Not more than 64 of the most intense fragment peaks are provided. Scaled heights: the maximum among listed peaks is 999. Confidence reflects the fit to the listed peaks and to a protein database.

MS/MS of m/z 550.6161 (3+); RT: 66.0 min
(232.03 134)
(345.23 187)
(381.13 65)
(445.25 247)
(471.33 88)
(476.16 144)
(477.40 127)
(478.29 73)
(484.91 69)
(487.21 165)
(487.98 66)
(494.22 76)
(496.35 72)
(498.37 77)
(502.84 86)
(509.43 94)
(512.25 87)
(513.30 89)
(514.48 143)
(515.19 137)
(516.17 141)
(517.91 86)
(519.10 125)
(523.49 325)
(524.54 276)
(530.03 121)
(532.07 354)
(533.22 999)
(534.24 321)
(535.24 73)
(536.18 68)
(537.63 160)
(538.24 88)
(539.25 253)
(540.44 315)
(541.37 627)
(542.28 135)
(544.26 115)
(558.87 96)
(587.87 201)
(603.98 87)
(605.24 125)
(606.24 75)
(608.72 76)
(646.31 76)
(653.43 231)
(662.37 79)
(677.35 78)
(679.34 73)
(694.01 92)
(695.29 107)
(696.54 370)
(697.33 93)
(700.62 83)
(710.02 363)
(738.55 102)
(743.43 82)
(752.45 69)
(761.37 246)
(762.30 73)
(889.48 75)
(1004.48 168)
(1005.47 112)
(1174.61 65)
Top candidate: FASEVAGVQDLGMLGR
Match confidence: confident
Molecular formula: C71H116N20O23S
Theoretical neutral mass: 1648.8243 Da
Precursor error: +1.3 ppm
Share of listed intensity explained: 41%
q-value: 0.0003
Marked peaks:
(232.03 134) = y2
(345.23 187) = y3
(381.13 65) = unknown
(445.25 247) = y8 2+ or b9 2+
(471.33 88) = unknown
(476.16 144) = y4
(477.40 127) = unknown
(478.29 73) = unknown
(484.91 69) = unknown
(487.21 165) = unknown
(487.98 66) = unknown
(494.22 76) = unknown
(496.35 72) = unknown
(498.37 77) = unknown
(502.84 86) = b10 2+
(509.43 94) = unknown
(512.25 87) = unknown
(513.30 89) = unknown
(514.48 143) = unknown
(515.19 137) = unknown
(516.17 141) = b5-H2O or y5-NH3
(517.91 86) = unknown
(519.10 125) = unknown
(523.49 325) = y10 2+
(524.54 276) = unknown
(530.03 121) = unknown
(532.07 354) = unknown
(533.22 999) = y5
(534.24 321) = unknown
(535.24 73) = unknown
(536.18 68) = unknown
(537.63 160) = unknown
(538.24 88) = unknown
(539.25 253) = unknown
(540.44 315) = unknown
(541.37 627) = unknown
(542.28 135) = unknown
(544.26 115) = unknown
(558.87 96) = y11 2+
(587.87 201) = b12 2+
(603.98 87) = unknown
(605.24 125) = b6
(606.24 75) = unknown
(608.72 76) = unknown
(646.31 76) = y6
(653.43 231) = b13 2+
(662.37 79) = b7
(677.35 78) = unknown
(679.34 73) = unknown
(694.01 92) = unknown
(695.29 107) = unknown
(696.54 370) = unknown
(697.33 93) = unknown
(700.62 83) = unknown
(710.02 363) = b14 2+
(738.55 102) = b15 2+
(743.43 82) = unknown
(752.45 69) = unknown
(761.37 246) = y7 or b8
(762.30 73) = unknown
(889.48 75) = unknown
(1004.48 168) = b10
(1005.47 112) = b10 iso1
(1174.61 65) = b12

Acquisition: The protease used was trypsin. Method used for fragmentation: CID. Expect fragment mass errors of up to 0.5 m/z.